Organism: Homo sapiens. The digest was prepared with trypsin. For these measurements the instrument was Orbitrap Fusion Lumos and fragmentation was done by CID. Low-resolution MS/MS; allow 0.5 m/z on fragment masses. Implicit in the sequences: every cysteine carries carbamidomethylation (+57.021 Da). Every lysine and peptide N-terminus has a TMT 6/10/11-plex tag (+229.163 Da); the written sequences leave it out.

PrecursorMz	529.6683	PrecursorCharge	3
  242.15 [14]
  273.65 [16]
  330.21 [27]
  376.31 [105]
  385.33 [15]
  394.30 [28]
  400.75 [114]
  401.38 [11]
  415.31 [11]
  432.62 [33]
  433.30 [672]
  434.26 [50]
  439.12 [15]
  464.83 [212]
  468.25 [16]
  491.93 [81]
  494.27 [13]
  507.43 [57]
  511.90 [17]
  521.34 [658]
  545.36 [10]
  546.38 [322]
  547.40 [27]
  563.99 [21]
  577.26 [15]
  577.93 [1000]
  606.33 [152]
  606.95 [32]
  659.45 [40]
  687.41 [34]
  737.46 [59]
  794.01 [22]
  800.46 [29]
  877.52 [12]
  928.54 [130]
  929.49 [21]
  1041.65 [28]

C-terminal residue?
Lysine, written K.

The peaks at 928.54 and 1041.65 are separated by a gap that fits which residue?
Difference 113.11, in line with leucine or isoleucine (L/I) (residue mass 113.08).

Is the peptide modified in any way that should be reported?
No modification to report.

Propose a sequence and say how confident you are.
1. TNELLQIIGK (firm)

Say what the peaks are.
y4++ at 330.21 | y1 at 376.31 | y5++ at 394.30 | b5++ at 400.75 | y2 at 433.30 | y2 isotope at 434.26 | b6++ at 464.83 | y7++ at 507.43 | b7++ at 521.34 | y3 at 546.38 | y3 isotope at 547.40 | b8++ at 577.93 | b9++ at 606.33 | y4 at 659.45 | b4 at 687.41 | b5 at 800.46 | b6 at 928.54 | b6 isotope at 929.49 | b7 at 1041.65

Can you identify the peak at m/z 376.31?
m/z 376.31 is y1: the last residue (K), charge 1+.

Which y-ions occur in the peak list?
y1, y2, y3, y4, y5 and y7.

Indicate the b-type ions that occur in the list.
b4, b5, b6, b7, b8 and b9.